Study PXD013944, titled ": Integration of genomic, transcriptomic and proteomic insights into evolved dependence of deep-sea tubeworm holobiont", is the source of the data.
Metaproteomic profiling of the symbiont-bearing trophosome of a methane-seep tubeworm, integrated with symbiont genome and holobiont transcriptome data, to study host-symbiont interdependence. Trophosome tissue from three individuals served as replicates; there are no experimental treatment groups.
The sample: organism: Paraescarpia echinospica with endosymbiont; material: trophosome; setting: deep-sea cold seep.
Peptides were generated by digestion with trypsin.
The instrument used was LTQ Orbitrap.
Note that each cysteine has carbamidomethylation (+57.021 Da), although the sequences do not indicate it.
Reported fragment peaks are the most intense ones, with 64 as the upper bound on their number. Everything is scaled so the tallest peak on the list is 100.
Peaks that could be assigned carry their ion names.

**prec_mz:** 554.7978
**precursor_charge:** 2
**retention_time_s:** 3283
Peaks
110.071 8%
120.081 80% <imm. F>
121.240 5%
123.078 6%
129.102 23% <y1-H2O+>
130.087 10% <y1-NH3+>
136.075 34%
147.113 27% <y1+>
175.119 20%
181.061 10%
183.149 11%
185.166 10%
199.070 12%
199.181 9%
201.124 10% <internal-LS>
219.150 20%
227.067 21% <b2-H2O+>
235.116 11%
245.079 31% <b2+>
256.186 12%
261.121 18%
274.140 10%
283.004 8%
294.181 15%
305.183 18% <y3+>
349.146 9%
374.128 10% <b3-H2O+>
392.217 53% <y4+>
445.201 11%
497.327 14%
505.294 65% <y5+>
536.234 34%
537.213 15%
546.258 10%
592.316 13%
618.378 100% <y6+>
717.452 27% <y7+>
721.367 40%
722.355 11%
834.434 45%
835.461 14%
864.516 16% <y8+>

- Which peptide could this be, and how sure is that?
  EDFVLLSGTK
Confidence: confident, 99%

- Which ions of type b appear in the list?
  b2.

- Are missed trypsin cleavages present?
  No, none.

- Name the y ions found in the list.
  y1, y3, y4, y5, y6, y7 and y8.